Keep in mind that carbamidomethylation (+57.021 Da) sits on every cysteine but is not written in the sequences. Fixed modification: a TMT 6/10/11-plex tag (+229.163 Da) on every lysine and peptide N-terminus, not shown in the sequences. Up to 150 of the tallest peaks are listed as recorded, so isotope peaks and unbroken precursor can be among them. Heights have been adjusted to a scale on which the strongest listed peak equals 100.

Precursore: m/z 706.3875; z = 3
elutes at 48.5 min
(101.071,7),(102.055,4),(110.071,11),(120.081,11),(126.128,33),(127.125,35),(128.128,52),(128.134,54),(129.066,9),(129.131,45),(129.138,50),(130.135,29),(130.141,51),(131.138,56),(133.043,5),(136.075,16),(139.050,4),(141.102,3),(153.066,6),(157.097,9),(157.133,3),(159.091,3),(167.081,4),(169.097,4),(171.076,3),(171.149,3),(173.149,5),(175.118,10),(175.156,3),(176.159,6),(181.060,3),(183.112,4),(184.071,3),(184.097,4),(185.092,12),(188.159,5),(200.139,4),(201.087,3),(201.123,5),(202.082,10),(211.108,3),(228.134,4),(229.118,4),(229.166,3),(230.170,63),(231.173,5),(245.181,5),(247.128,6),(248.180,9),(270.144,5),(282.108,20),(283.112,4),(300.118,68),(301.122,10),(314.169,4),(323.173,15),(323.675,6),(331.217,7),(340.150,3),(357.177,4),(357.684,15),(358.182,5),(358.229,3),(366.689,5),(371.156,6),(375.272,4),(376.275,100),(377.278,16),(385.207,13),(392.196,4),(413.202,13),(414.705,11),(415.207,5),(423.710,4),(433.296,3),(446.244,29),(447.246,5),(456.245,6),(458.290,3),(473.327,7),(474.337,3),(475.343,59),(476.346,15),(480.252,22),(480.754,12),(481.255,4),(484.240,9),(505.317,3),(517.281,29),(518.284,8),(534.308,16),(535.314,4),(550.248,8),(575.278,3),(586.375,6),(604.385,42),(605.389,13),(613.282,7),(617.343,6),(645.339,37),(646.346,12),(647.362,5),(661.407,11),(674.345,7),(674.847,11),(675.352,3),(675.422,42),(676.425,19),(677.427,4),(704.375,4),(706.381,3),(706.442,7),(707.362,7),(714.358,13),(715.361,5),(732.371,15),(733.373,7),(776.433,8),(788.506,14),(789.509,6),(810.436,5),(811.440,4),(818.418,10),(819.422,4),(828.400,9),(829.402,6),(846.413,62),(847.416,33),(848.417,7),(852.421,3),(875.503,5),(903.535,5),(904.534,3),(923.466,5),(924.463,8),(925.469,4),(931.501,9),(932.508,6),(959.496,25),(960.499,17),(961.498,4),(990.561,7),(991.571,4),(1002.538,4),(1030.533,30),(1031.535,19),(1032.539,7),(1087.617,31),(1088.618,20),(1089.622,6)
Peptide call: TDAQSNLAPSDLAEVK 99%
Mods: only the fixed ones | Formula: C85[13C]8H155N21[15N]2O32 | Theoretical neutral mass: 2116.1418 Da | Explained intensity: 78% | Bonds covered: 15 of 15 | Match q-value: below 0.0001 | Source protein: E3 ubiquitin-protein ligase RNF213 (Rnf213, E9Q555) | Residues whose order the peaks leave open: none
Matched peaks: Q immonium (101.071); E immonium (102.055); reporter ion (126.128); reporter ion (127.125); reporter ion (128.128); reporter ion (128.134); reporter ion (129.131); reporter ion (129.138); reporter ion (130.135); reporter ion (130.141); reporter ion (131.138); internal AP-28 (141.102); internal PS-28 (157.097); internal PS-18 (167.081); internal AP (169.097); internal SN-18 (184.071); internal PS (185.092); internal NL-28 (200.139); internal AE (201.087); internal DL-28 (201.123); internal SN (202.082); internal NL (228.134); internal DL (229.118); cleaved tag (230.170); cleaved tag 13C (231.173); internal PSD-18 (282.108); internal PSD-18 13C (283.112); internal PSD (300.118); internal PSD 13C (301.122); internal LAE (314.169); b1 (331.217); internal APSD (371.156); y1 (376.275); y1 13C (377.278); internal PSDL (413.202); b2 (446.244); b2 13C (447.246); y2 (475.343); y2 13C (476.346); internal PSDLA (484.240); b3 (517.281); b3 13C (518.284); y3-18 (586.375); y3 (604.385); y3 13C (605.389); internal PSDLAE (613.282); a4 (617.343); b4 (645.339); b4 13C (646.346); y4 (675.422); y4 13C (676.425); y4 13C2 (677.427); a5 (704.375); parent^3 (706.381); b5-18 (714.358); b5-18 13C (715.361); b5 (732.371); b5 13C (733.373); y5 (788.506); y5 13C (789.509); a6 (818.418); a6 13C (819.422); b6-18 (828.400); b6-18 13C (829.402); b6 (846.413); b6 13C (847.416); b6 13C2 (848.417); y6 (903.535); y6 13C (904.534); a7 (931.501); a7 13C (932.508); b7 (959.496); b7 13C (960.499); b7 13C2 (961.498); y7 (990.561); y7 13C (991.571); a8 (1002.538); b8 (1030.533); b8 13C (1031.535); b8 13C2 (1032.539); y8 (1087.617); y8 13C (1088.618); y8 13C2 (1089.622)

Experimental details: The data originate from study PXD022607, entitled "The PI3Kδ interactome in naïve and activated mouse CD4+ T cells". Organism of origin: Mus musculus. Conditions of this sample: material: CD4+ T cell blasts; extract: streptavidin affinity purification; mixed: p110δ-AviTag vs control pull-down, unstimulated vs TCR-stimulated. The sample was digested using trypsin. Fragment spectra were generated by HCD and measured on Q Exactive Plus.